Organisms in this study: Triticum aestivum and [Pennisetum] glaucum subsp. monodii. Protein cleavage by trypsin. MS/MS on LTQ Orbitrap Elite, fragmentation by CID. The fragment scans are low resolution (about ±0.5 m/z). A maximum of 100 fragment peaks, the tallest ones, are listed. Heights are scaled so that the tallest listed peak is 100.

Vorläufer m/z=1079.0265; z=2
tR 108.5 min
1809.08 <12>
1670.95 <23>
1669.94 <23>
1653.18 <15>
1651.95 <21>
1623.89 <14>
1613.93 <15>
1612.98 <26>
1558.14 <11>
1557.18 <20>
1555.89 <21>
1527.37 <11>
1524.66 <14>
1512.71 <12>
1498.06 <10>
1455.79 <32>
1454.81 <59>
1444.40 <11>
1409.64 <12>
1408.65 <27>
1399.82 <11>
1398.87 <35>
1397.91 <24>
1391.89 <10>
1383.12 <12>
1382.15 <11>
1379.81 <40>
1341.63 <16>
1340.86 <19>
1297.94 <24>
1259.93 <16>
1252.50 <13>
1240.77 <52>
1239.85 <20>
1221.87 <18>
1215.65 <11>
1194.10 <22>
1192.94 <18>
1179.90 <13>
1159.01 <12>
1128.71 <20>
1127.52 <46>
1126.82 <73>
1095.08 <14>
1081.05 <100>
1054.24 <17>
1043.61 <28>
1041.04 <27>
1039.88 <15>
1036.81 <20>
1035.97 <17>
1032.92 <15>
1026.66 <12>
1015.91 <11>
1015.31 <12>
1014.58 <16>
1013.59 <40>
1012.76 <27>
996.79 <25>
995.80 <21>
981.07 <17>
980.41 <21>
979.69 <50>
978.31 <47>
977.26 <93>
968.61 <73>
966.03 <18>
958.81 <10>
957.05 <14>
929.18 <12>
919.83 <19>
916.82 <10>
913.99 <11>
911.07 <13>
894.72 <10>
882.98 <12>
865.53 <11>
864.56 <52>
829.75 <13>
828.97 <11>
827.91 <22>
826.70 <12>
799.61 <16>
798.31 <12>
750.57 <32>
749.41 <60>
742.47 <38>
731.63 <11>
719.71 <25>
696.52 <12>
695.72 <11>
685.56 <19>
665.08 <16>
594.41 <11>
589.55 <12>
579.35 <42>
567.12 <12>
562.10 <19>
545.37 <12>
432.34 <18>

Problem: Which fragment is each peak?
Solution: y(4)+ 432.34 | y(5)+ +F 579.35 | y(7)+ +GI 749.41 | y(8)+ +D 864.56 | y(9)+ +D 979.69 | y(10)+ +F 1126.82 | y(11)+ +I 1239.85 | y(12)+ +T 1340.86 | y(13)+ +G 1397.91 | y(14)+ +G 1454.81 | y(15)+ +T 1555.89 | y(16)+ +G 1612.98 | y(17)+ +G 1669.94 | y(19)++ +PW 977.26 | b(5)+ 545.37 | b(14)+ 1408.65 | b(8)-H2O+ 742.47 | b(11)-H2O+ 1013.59 | y(7)+ iso1 750.57 | y(8)+ iso1 865.53 | b(11)-H2O+ iso1 1014.58 | b(14)+ iso1 1409.64 | y(14)+ iso1 1455.79 | y(16)+ iso1 1613.93 | y(17)+ iso1 1670.95

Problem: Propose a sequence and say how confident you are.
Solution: FGPWGGTGGTIFDDGIFTGVR - 99%

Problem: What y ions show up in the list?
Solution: y4, y5, y7, y8, y9, y10, y11, y12, y13, y14, y15, y16, y17 and y19.

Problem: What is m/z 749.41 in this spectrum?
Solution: m/z 749.41 is due to y(7)+, that is, the last 7 residues (GIFTGVR), charge 1+.